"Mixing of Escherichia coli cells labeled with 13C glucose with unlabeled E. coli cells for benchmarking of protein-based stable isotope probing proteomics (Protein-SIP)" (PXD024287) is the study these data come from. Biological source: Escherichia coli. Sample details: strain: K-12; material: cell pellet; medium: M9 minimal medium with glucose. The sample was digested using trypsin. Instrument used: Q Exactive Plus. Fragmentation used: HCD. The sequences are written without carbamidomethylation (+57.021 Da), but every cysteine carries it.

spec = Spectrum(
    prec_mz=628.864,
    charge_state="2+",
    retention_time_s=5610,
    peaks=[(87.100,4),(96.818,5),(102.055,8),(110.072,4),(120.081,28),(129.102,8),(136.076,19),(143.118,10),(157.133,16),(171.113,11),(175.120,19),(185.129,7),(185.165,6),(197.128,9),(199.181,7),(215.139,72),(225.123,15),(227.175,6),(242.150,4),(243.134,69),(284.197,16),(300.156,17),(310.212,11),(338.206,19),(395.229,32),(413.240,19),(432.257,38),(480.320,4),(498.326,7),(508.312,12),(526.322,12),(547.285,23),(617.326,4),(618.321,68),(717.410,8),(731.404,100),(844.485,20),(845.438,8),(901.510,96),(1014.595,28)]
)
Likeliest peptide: ELIGLLADSGIR
Reliability: 99%
Matched intensity: 86%
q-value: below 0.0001
Protein: Lipopolysaccharide heptosyltransferase 1 (waaC, P24173)
Location: 201-212
Taxon: Escherichia coli
Precursor neutral mass: 1255.713 Da
Assigned peaks: 731.404 = y7 | 901.510 = y9 | 215.139 = a2 | 243.134 = b2 | 618.321 = y6 | 432.257 = y4 | 395.229 = b4-H2O | 1014.595 = y10 | 547.285 = y5 | 844.485 = y8 | 413.240 = b4 | 338.206 = b3-H2O | 175.120 = y1 | 300.156 = int(LAD) | 284.197 = int(LIG) | 157.133 = int(LA-CO) | 225.123 = b2-H2O | 508.312 = b5-H2O | 526.322 = b5 | 171.113 = int(IG) | 143.118 = int(IG-CO) | 102.055 = a1 | 498.326 = a5 | 199.181 = int(LI-CO) | 185.129 = int(LA) | 227.175 = int(LI)